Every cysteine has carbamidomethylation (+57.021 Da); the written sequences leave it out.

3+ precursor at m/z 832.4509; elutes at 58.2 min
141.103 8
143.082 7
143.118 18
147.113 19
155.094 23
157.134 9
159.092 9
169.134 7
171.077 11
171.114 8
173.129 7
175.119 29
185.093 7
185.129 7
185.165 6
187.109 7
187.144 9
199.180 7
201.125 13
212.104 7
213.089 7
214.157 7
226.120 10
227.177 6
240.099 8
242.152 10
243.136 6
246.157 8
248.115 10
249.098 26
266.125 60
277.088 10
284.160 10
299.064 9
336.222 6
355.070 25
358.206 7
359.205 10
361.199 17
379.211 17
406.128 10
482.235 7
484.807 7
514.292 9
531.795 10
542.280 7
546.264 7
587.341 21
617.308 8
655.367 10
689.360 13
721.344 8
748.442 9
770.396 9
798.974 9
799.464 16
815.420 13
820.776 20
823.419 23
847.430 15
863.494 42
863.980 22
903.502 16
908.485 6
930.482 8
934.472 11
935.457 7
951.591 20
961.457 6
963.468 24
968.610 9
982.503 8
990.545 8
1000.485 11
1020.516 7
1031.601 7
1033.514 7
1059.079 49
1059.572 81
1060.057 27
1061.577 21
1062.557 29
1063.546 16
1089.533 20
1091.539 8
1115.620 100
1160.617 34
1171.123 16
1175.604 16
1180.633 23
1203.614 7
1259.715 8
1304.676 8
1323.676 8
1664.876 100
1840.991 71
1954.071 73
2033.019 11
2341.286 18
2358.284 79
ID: HQLYIDETVNSNIPTNLRVLR
Posterior probability: 0.99
Could also be: none close
PTMs: none
Formula: C109H179N33O34
Calculated monoisotopic mass: 2494.3292 Da
Precursor error: +0.7 ppm
Explained intensity: 44%
Cleavages seen: 10 of 20
Protein's organism: Homo sapiens
Neutral mass: 2494.331 Da
Order not fixed by the main ion series: V9-I13, P14-L20
Assigned peaks: y1 at 175.119; b2-H2O at 248.115; b2-NH3 at 249.098; b2 at 266.125; b3-H2O at 361.199; b3 at 379.211; y8^2 at 484.807; b4 at 542.280; b5 at 655.367; y13^2 at 748.442; b6 at 770.396; y14^2 at 798.974; y15^2 at 863.494; y8-NH3 at 951.591; y8 at 968.610; b8 at 1000.485; y18^2 at 1059.079; y18^2 isotope at 1059.572; y19^2 at 1115.620; y20-NH3^2 at 1171.123; y16 at 1840.991; y17 at 1954.071; y20-NH3 at 2341.286; y20 at 2358.284

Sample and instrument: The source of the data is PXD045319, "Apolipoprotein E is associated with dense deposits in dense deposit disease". The biological material was derived from Homo sapiens. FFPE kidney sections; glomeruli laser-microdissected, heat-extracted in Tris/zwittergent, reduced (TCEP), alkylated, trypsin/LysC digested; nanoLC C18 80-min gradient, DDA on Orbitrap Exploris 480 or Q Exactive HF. The sample: material: laser-microdissected glomeruli (FFPE kidney biopsy); clinical group: C3 glomerulonephritis. The protease used was trypsin.